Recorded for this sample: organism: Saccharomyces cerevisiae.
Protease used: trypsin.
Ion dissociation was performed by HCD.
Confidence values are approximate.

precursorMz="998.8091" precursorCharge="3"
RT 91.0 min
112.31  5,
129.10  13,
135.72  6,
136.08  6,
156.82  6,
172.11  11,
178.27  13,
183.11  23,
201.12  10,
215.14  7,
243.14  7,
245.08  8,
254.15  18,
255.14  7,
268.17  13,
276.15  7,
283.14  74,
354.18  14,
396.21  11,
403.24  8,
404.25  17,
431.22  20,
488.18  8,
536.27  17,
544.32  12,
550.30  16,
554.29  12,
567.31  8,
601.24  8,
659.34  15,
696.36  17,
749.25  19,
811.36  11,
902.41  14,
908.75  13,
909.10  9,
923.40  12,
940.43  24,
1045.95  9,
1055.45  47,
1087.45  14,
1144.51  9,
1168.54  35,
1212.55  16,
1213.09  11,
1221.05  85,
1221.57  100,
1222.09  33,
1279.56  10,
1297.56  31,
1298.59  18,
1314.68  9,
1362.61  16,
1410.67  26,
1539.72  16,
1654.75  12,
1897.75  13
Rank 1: LSAPGQPGLYIDQDELEIDEDEYKEK
Confidence: 99%
PTMs: none; Precursor error: +0.8 ppm; Cleavages seen: 13 of 25; Measured neutral mass: 2993.405 Da
Fragment annotation: 136.08 = imm(Y) | 183.11 = b2-H2O+ | 201.12 = b2+ | 245.08 = internal-DE | 254.15 = b3-H2O+ | 268.17 = internal-PGL | 276.15 = y2+ | 283.14 = internal-PGQ | 354.18 = internal-APGQ | 404.25 = y3+ | 544.32 = internal-PGLYI | 550.30 = internal-PGQPGL | 554.29 = b6+ | 567.31 = y4+ | 659.34 = internal-PGLYID | 696.36 = y5+ | 923.40 = y7-NH3+ | 940.43 = y7+ | 1055.45 = y8+ | 1168.54 = y9+ | 1212.55 = y20-NH3++ | 1221.05 = y20++ | 1279.56 = y10-H2O+ | 1297.56 = y10+ | 1410.67 = y11+ | 1539.72 = y12+ | 1654.75 = y13+